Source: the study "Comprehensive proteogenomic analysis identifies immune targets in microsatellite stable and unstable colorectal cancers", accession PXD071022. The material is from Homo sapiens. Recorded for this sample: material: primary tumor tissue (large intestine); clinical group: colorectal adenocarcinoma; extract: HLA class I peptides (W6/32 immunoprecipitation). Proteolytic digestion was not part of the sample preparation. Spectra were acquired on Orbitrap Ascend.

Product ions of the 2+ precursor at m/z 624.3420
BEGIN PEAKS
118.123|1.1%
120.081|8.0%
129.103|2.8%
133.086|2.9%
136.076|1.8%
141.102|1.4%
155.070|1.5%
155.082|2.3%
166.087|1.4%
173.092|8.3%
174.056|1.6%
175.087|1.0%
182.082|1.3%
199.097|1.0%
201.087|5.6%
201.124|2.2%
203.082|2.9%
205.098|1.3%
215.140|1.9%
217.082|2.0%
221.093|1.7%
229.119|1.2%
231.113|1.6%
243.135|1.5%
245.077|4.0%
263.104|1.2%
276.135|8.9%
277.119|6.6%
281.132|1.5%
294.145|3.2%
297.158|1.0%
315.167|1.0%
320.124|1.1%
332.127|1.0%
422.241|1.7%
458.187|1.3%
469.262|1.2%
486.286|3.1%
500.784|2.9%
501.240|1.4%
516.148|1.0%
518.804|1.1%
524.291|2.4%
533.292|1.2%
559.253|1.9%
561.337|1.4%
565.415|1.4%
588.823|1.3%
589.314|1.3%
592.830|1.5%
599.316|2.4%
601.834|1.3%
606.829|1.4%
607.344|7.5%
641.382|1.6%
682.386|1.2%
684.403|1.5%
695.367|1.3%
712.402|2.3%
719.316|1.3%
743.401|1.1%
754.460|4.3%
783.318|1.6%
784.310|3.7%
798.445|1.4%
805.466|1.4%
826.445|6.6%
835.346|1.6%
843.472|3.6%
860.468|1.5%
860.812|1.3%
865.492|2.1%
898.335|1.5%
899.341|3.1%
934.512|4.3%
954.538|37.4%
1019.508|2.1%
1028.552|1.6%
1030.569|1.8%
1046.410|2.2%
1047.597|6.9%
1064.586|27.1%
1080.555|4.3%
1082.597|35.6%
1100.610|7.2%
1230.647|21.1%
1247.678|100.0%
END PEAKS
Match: AELERLNKQF
Conf.: 99%
Mods: none
Monoisotopic mass: 1246.6670 Da
Share of listed intensity explained: 66%
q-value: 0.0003
Neutral mass: 1246.669 Da
Explained peaks: {"120.081": "immonium F", "166.087": "y1", "173.092": "a2", "201.087": "b2", "276.135": "y2-H2O", "277.119": "y2-NH3", "294.145": "y2", "422.241": "y3", "469.262": "b8-NH3++", "533.292": "b9-NH3++", "588.823": "y9++", "599.316": "b5", "684.403": "a6", "695.367": "b6-NH3", "712.402": "b6", "798.445": "a7", "805.466": "y6", "826.445": "b7", "934.512": "y7", "954.538": "b8", "1030.569": "y8-NH3", "1047.597": "y8", "1064.586": "b9-H2O", "1082.597": "b9", "1247.678": "precursor"}